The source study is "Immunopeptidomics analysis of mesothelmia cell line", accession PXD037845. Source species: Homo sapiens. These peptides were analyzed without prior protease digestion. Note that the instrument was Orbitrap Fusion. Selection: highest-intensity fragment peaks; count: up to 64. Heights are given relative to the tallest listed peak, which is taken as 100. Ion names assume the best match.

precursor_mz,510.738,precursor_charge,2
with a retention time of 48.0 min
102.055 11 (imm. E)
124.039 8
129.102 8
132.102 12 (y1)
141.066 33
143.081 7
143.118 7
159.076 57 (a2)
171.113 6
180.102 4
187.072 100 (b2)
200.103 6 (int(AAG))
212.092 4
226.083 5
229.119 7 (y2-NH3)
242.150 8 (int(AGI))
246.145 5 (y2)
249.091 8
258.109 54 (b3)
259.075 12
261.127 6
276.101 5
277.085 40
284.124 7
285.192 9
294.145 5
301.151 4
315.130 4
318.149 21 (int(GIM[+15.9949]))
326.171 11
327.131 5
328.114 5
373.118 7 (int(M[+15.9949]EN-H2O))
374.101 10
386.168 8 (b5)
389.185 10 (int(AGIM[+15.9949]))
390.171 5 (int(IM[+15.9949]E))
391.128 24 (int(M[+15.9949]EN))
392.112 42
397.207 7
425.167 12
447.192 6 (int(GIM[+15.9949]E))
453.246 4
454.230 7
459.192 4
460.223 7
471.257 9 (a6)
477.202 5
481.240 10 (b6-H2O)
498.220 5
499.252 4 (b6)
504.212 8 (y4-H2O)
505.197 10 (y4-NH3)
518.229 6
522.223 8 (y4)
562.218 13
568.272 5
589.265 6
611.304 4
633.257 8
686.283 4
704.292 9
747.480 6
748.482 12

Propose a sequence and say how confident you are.
GEAAGIM[+15.9949]ENI
Confidence in the match: 0.99

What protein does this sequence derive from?
Lysine-specific histone demethylase 1A (KDM1A, O60341), residues 709 to 718.

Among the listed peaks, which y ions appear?
y1, y2 and y4.